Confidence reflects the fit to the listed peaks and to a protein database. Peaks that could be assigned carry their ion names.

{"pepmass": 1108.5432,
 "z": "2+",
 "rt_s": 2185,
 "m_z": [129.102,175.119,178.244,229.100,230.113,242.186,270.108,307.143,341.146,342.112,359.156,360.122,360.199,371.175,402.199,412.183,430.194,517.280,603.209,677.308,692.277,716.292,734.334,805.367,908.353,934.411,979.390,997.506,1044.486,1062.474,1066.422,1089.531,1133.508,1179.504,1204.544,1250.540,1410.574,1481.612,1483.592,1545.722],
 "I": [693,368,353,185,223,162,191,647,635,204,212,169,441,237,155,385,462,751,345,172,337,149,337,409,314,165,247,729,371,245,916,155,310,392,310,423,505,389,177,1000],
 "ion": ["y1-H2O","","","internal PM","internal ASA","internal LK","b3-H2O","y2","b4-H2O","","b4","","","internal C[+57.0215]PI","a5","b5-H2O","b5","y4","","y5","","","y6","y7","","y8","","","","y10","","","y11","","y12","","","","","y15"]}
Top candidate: EASAALKPMIAAGAEAGC[+57.0215]PIC[+57.0215]K, very high, 99%
Mods: carbamidomethylation on C18 and carbamidomethylation on C21
Error: -3.6 ppm
Matched intensity: 53%
Bond coverage: 12 of 21
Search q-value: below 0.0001
Precursor neutral mass: 2215.072 Da
Residues whose order the peaks leave open: E1-A4, L6-K7, P8-I10, G13-A14, P19-I20, C21-K22

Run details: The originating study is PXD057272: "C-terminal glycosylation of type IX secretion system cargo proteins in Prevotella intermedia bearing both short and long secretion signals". Sampled organism(s): Prevotella intermedia ATCC 25611 = DSM 20706. Sample conditions: strain: ATCC 25611; medium: brain-heart infusion and tryptic soy broth with hemin, vitamin K and cysteine; time: 24 h growth. Digest: trypsin. MS/MS acquired on Orbitrap Fusion Lumos.